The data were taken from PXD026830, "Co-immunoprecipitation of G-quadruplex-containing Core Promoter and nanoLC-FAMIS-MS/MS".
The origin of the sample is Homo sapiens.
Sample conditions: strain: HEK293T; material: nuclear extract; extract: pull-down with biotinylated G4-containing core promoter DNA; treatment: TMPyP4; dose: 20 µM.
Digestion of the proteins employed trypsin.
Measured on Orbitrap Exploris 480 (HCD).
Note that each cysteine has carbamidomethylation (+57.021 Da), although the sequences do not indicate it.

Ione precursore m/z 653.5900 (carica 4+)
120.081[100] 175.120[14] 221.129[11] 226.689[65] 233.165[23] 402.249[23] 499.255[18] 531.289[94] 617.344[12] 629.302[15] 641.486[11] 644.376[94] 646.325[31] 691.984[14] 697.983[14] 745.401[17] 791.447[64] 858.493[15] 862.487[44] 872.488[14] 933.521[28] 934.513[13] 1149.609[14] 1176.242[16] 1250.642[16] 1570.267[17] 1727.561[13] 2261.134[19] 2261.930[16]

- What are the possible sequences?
  VGVQDFVLLENFTSEAAFIENLR
How sure: confident, 99%

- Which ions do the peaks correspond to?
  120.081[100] [immonium F] 175.120[14] [y1] 221.129[11] [?] 226.689[65] [?] 233.165[23] [?] 402.249[23] [y3] 499.255[18] [b5] 531.289[94] [y4] 617.344[12] [?] 629.302[15] [b6-NH3] 641.486[11] [?] 644.376[94] [y5] 646.325[31] [b6] 691.984[14] [?] 697.983[14] [?] 745.401[17] [b7] 791.447[64] [y6] 858.493[15] [?] 862.487[44] [y7] 872.488[14] [?] 933.521[28] [y8] 934.513[13] [?] 1149.609[14] [y10] 1176.242[16] [?] 1250.642[16] [y11] 1570.267[17] [?] 1727.561[13] [?] 2261.134[19] [?] 2261.930[16] [?]